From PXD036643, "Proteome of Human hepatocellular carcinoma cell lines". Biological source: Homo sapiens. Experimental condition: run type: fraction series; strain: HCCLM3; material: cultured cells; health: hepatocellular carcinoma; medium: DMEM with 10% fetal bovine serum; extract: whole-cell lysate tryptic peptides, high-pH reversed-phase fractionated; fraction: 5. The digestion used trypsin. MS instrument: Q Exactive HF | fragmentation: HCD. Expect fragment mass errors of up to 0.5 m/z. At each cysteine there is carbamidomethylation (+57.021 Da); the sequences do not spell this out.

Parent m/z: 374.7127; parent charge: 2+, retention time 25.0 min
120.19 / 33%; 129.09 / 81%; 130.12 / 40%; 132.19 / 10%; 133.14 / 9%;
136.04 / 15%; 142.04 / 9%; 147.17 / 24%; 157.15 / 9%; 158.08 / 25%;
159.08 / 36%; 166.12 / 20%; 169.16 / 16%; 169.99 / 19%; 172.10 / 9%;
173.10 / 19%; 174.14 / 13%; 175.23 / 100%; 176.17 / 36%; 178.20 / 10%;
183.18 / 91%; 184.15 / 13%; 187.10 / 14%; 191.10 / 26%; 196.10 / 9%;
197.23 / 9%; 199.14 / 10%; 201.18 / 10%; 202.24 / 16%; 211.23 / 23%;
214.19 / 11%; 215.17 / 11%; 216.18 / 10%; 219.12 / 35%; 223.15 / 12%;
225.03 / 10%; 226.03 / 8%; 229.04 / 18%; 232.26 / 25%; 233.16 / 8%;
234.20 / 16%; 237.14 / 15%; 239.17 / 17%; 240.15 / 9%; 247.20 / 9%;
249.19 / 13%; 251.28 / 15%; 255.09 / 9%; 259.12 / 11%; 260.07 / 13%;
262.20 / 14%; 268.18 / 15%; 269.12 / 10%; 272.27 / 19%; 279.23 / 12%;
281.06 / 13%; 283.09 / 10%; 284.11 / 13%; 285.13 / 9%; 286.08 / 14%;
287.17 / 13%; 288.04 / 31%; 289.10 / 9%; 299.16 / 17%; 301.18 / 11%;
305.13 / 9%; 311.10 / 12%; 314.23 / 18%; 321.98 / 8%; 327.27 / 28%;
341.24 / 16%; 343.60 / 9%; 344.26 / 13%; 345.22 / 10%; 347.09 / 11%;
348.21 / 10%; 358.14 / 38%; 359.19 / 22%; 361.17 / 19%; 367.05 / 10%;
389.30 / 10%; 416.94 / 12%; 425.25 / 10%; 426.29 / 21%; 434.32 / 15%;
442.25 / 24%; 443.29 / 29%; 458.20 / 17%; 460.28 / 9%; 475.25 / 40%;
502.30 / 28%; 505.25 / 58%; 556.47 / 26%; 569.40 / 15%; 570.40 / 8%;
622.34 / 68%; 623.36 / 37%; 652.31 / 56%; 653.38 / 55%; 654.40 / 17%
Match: KDAVTSK
Confidence: 40%
Other candidates: EGKISSK [35%]
The evidence is split between these peptides.
What each peak is, assuming the first: 129.09 is y1-H2O | 147.17 is y1 | 234.20 is y2 | 434.32 is y4 | 505.25 is y5